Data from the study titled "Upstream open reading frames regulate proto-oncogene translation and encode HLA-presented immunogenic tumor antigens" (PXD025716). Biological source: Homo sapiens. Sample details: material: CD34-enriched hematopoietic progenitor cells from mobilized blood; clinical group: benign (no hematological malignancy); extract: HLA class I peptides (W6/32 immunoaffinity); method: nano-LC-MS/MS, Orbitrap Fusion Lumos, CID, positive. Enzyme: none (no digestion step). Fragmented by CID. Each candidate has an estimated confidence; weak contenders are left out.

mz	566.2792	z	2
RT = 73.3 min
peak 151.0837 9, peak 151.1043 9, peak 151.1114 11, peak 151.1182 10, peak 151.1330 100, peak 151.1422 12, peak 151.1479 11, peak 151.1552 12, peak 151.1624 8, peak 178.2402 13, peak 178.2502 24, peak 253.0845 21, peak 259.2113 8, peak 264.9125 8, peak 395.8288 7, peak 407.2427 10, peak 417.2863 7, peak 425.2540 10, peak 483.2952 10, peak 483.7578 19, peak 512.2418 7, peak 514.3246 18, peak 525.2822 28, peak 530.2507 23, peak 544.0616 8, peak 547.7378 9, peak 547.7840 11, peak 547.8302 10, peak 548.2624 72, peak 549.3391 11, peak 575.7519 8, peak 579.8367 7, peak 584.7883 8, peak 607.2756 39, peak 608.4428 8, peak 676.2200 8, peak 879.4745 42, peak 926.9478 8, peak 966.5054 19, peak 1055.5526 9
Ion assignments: y2 253.0845, b4 525.2822, y6 607.2756, b8 879.4745, b9 966.5054
Suggested sequence: WPQLPSGLSM(ox), 90%
PTMs: oxidation on M10 | Formula: C51H78N12O15S | Error: +0.7 ppm | Intensity explained: 22% | Bonds covered: 3 of 9 | Source protein: Gasdermin-D (GSDMD, P57764)